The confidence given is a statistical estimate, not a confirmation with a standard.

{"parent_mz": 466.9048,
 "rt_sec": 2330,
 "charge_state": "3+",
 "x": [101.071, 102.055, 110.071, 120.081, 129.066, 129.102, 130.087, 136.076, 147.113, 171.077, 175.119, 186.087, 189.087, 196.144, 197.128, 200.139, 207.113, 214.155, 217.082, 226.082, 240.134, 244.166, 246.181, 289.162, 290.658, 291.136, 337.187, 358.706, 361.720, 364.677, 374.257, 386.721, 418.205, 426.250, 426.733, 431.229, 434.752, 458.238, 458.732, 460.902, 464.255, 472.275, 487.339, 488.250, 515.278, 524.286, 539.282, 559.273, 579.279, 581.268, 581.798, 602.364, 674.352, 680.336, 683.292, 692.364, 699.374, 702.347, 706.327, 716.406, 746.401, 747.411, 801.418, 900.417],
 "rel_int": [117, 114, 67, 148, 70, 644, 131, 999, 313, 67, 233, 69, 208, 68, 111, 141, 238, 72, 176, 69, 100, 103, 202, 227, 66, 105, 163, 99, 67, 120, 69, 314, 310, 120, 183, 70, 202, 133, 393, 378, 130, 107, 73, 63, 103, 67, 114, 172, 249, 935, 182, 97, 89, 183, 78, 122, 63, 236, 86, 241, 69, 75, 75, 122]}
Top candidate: QIEKGYVYENR (very high, 99%)
PTMs: none
Intensity explained: 40%
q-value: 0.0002
Precursor neutral mass: 1397.693 Da
Stretches of unproven order: Q1-I2, E3-K4, G5-Y6
Interpreted peaks:
- 101.071: a1
- 102.055: E immonium
- 136.076: Y immonium
- 175.119: y1
- 214.155: a2
- 289.162: y2
- 291.136: y4^2+
- 418.205: y3
- 460.902: prec-18^3+
- 539.282: b5-17
- 579.279: y9^2+
- 581.268: y4
- 680.336: y5
- 702.347: b6-17
- 801.418: b7-17
- 900.417: y7

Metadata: The sample was digested using trypsin. The fragmentation method was HCD, and the measurements were made on Orbitrap Exploris 480.